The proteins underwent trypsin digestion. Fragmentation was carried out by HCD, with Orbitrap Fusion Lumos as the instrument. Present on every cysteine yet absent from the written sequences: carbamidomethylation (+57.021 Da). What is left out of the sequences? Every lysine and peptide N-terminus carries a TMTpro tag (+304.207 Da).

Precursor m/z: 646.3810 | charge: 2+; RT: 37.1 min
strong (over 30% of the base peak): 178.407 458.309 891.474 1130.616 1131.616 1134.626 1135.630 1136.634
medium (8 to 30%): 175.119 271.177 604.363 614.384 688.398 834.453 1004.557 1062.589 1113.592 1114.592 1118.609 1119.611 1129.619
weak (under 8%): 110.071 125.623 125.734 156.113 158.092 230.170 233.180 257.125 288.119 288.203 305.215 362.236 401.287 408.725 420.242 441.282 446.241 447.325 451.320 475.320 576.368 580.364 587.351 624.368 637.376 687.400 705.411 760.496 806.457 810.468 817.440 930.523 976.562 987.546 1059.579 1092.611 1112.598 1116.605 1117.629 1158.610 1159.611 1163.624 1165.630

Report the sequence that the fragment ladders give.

The uncharged mass of the precursor at m/z 646.3810 (2+) is 1290.747 Da.

y series, reading in from the C-terminus, initial value water plus a proton (19.018):
y1 175.119: +156.101 = R
y2 288.203: +113.084 = L/I
y3 401.287: +113.084 = L/I
y4 458.309: +57.022 = G
y5 587.351: +129.042 = E
y6 688.398: +101.047 = T
y7 817.440: +129.042 = E
y8 930.523: +113.083 = L/I
Interval from the last y ion to the full peptide (MH+): 361.23 = G with the terminal +304.21

Starting from a proton (1.007), the b series reads from the N-terminus:
b1 362.236: +361.229 = G with the terminal +304.21
b2 475.320: +113.084 = L/I
b3 604.363: +129.043 = E
b4 705.411: +101.048 = T
b5 834.453: +129.042 = E
b6 891.474: +57.021 = G
b7 1004.557: +113.083 = L/I
From the end of the b ladder to the whole peptide (MH+, less water): 269.19 = a gap, perhaps L/I + R

Match = GLETEGLLR, mass (calc.) = 1290.747 Da. The masses do not tell L from I, so that choice is not read from the ladders.

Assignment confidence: 99%
Peaks accounted for: 158.092 [y1-NH3]; 175.119 [y1]; 271.177 [y2-NH3]; 288.119 [TEG internal]; 288.203 [y2]; 305.215 [tag ion]; 362.236 [b1]; 401.287 [y3]; 441.282 [y4-NH3]; 447.325 [a2]; 458.309 [y4]; 475.320 [b2]; 576.368 [a3]; 587.351 [y5]; 604.363 [b3]; 637.376 [p-H2O++]; 687.400 [b4-H2O]; 688.398 [y6]; 705.411 [b4]; 806.457 [a5]; 817.440 [y7]; 834.453 [b5]; 891.474 [b6]; 930.523 [y8]; 976.562 [a7]; 1004.557 [b7]